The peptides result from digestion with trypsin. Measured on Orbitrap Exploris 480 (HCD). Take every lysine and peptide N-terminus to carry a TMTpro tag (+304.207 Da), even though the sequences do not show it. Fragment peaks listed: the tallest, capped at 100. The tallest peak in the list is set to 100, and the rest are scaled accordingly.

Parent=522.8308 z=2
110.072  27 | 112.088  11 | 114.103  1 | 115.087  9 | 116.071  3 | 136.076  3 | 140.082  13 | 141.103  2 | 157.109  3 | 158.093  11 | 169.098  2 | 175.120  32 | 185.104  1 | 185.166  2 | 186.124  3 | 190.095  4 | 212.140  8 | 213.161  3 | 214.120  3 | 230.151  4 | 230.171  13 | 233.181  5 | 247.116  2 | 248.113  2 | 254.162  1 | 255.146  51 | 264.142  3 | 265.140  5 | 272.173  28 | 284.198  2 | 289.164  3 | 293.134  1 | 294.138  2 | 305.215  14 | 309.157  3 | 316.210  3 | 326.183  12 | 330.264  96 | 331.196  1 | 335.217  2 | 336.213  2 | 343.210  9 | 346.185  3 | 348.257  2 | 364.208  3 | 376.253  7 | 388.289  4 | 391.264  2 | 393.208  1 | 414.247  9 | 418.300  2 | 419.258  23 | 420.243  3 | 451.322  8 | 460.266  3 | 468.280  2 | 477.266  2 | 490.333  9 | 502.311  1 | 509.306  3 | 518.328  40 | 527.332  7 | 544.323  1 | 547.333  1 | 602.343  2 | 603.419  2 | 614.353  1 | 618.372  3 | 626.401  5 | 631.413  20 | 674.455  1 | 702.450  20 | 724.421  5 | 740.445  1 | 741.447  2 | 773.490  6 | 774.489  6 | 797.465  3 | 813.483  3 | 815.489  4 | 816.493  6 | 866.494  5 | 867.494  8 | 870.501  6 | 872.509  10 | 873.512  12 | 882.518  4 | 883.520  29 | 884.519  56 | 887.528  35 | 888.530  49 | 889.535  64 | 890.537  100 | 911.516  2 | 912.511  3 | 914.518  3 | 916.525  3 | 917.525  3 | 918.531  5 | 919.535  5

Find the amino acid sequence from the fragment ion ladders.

Given a precursor m/z of 522.8308 and a charge of 2+, the neutral mass equals 1043.647 Da.

y ions in order from the C-terminus, measured from water plus a proton (19.018):
y1 175.120: +156.102 = R
y2 272.173: +97.053 = P
y3 343.210: +71.037 = A
y4 414.247: +71.037 = A
y5 527.332: +113.085 = L/I
y6 626.401: +99.069 = V
Spacing between the final y ion and MH+: 418.25 = N with the terminal +304.21

b series, reading in from the N-terminus, initial value a proton (1.007):
b1 419.258: +418.251 = N with the terminal +304.21
b2 518.328: +99.070 = V
b3 631.413: +113.085 = L/I
b4 702.450: +71.037 = A
b5 773.490: +71.040 = A
Interval from the last b ion to the full peptide (MH+ less H2O): 253.15 = a gap that fits P + R (order open)

Matched peptide: NVLAAPR. Calculated mass: 1043.641 Da. The masses do not tell L from I, so that choice is not read from the ladders.

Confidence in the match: 0.99
Assigned peaks:
175.120  y1
272.173  y2
343.210  y3
414.247  y4
527.332  y5
626.401  y6
419.258  b1
518.328  b2
631.413  b3
702.450  b4
773.490  b5
157.109  y1-H2O
158.093  y1-NH3
254.162  y2-H2O
255.146  y2-NH3
326.183  y3-NH3
391.264  a1
490.333  a2
603.419  a3
674.455  a4
284.198  int VLA
112.088  immonium R-NH3
305.215  cleaved tag